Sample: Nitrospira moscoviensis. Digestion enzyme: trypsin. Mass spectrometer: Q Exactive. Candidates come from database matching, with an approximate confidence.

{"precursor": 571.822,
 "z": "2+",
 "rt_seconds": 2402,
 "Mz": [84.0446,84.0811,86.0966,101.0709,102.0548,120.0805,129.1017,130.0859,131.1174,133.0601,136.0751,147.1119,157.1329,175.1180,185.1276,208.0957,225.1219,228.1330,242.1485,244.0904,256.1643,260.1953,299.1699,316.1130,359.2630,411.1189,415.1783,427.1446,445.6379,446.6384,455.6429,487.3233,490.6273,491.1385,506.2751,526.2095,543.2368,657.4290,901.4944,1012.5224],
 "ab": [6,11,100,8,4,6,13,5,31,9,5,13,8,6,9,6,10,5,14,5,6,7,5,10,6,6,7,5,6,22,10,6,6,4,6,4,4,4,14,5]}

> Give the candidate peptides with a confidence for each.
LQDEAVQVLK
Certainty: 99%

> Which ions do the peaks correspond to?
immonium E-H2O = 84.04, immonium K-NH3 = 84.08, immonium L/I = 86.10, immonium Q = 101.07, immonium E = 102.05, y(1)-H2O = 129.10, y(1)-NH3 = 130.09, y(1) = 147.11, b(2)-NH3 = 225.12, int. VQ = 228.13, b(2) = 242.15, int. QD = 244.09, y(2) = 260.20, int. AVQ = 299.17, int. DEA = 316.11, y(3) = 359.26, int. DEAV = 415.18, y(4) = 487.32, y(9)-H2O²⁺ = 506.28, y(6) = 657.43, y(8) = 901.49, y(9)-NH3 = 1012.52

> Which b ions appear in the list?
b2.

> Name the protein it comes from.
DNA polymerase III subunit delta (holA, A0A0K2GJ29), residues 161 to 170.

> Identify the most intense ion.
m/z 86.0966: immonium L/I, the immonium ion of leucine or isoleucine.

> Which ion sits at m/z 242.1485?
Peak m/z 242.1485 -> b(2): the first 2 residues (LQ), charge 1+.